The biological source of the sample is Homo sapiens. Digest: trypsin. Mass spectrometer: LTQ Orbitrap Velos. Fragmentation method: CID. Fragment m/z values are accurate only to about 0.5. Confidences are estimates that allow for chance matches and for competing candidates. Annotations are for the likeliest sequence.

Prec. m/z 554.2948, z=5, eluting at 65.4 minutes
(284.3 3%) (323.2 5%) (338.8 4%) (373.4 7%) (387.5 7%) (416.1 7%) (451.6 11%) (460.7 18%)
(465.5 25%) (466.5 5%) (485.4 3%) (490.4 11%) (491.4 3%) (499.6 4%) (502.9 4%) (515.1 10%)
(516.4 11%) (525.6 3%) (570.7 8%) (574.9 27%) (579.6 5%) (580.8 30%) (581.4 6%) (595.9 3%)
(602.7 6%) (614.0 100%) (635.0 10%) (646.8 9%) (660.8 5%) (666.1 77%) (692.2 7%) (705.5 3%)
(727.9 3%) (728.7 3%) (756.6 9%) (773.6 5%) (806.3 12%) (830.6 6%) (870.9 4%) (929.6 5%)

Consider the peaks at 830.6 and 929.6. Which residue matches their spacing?
The residue matching the gap of 99.0 is valine (V), residue mass 99.1.

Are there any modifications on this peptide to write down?
No, there is none to report.

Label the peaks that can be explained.
338.8 y(5)++ | 635.0 y(10)++ | 756.6 y(12)++ | 806.3 y(13)++ | 580.8 y(14)+++ | 614.0 y(15)+++ | 646.8 y(16)+++ | 666.1 y(17)+++ | 490.4 b(4) | 830.6 b(7) | 929.6 b(8) | 465.5 b(8)++ | 515.1 b(9)++ | 579.6 b(10)++ | 574.9 y(14)-H2O+++ | 491.4 b(4) iso1

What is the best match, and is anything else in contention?
GRLYPWGVVEVENPEHNDFLKLR
Confidence in the match: secure, 99%
Alternatives: nothing close

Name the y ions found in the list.
y5, y10, y12, y13, y14, y15, y16 and y17.

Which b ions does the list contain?
b4, b7, b8, b9 and b10.

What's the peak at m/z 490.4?
The ion b(4) accounts for m/z 490.4: the first 4 residues (GRLY), charge 1+.